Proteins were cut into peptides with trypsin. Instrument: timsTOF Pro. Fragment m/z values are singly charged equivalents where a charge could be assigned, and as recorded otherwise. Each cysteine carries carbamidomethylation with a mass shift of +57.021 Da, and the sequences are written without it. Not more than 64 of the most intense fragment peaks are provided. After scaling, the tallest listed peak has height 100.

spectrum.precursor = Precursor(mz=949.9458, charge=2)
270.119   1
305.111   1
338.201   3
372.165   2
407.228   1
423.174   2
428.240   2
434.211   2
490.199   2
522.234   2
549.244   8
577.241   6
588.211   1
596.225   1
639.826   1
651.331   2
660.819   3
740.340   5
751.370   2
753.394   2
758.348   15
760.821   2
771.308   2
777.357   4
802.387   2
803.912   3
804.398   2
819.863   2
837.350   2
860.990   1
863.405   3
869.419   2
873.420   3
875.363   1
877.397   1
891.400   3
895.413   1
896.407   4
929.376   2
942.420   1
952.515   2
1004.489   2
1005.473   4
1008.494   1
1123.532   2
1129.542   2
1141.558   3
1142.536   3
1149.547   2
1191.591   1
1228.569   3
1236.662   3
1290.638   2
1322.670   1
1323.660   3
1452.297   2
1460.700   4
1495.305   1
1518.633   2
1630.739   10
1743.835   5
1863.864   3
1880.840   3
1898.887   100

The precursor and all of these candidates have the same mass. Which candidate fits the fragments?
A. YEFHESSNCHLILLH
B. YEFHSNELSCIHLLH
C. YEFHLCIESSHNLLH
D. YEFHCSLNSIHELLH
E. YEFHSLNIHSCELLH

E (YEFHSLNIHSCELLH). Totals of matched b and y ions: 4 for A, 4 for B, 4 for C, 4 for D and 12 for E.

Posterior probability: 99%
What each peak is:
  372.17 int. FHS
  490.20 int. SCEL
  549.24 a4
  577.24 b4
  740.34 y6-H2O
  758.35 y6
  777.36 b6
  863.41 b14-H2O(2+)
  877.40 y7-H2O
  891.40 b7
  895.41 y7
  1004.49 b8
  1008.49 y8
  1123.53 b9-H2O
  1141.56 b9
  1228.57 b10
  1322.67 y11
  1630.74 b13
  1743.84 b14
  1898.89 precursor